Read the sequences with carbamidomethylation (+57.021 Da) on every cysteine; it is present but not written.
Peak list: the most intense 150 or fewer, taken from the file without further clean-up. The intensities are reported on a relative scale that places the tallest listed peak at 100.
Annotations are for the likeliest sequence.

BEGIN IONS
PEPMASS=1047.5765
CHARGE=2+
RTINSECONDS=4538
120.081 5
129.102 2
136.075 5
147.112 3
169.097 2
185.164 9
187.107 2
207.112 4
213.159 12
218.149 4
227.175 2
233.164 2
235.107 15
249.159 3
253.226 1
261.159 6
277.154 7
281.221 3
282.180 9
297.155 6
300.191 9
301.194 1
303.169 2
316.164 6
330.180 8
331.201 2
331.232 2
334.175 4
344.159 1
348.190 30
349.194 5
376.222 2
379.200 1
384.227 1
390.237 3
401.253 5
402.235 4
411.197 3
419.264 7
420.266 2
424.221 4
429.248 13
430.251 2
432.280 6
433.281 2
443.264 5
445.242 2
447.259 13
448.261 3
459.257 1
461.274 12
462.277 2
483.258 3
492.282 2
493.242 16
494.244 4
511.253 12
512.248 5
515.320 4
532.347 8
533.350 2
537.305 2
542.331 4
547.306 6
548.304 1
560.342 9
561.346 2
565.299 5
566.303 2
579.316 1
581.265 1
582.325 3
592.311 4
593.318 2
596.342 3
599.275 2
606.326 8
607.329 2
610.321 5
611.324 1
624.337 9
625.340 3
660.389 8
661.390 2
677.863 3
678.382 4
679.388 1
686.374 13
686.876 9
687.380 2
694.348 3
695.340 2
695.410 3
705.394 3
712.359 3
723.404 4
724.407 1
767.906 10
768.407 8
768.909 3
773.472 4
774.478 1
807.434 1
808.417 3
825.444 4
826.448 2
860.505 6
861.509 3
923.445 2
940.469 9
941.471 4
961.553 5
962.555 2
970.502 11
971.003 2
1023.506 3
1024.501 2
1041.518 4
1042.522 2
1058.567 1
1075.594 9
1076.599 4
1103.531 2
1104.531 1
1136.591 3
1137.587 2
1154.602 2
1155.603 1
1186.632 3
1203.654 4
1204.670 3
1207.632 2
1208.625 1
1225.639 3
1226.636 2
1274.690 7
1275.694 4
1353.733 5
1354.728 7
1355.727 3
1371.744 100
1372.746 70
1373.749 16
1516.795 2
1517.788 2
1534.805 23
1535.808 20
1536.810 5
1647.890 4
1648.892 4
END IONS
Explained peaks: none
Peptide call: no reliable match

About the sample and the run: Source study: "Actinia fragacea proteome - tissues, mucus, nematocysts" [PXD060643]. Origin (species): Actinia fragacea. Conditions of this sample: material: nematocysts; extract: SDT buffer protein extract, trypsin digest. Proteins were cut into peptides with trypsin. Spectrometer: Q Exactive HF.